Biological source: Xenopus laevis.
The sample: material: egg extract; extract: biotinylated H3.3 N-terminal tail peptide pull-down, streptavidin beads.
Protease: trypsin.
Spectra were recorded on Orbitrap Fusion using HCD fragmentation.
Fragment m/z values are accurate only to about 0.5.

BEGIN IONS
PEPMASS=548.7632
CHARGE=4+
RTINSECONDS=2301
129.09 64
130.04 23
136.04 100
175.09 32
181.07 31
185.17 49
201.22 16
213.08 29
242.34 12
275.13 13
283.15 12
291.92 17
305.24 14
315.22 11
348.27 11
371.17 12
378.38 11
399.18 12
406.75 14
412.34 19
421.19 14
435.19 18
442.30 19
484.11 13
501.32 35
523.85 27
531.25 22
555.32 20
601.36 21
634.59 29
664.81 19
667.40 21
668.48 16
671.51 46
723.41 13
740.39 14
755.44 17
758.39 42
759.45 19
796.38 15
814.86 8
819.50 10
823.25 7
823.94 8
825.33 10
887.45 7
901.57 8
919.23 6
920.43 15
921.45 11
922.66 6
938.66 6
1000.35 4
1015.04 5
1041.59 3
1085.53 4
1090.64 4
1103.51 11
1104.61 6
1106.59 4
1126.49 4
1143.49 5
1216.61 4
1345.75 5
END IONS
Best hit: YQVGVHYELSEEEKYYR (confident, 99%)
Mods: none | Molecular formula: C100H142N24O32 | Matched intensity: 35% | Backbone bonds with an ion: 12 of 16
Matched peaks: 136.04 is immonium Y, 175.09 is y1, 275.13 is b2-NH3, 315.22 is y4^2, 501.32 is y3, 601.36 is y14^3, 634.59 is y15^3, 740.39 is y5-H2O, 758.39 is y5, 759.45 is y5 isotope, 819.50 is a7, 823.25 is y12^2, 887.45 is y6, 901.57 is y14^2, 1015.04 is y16^2, 1085.53 is y8-H2O, 1103.51 is y8, 1104.61 is y8 isotope, 1216.61 is y9, 1345.75 is y10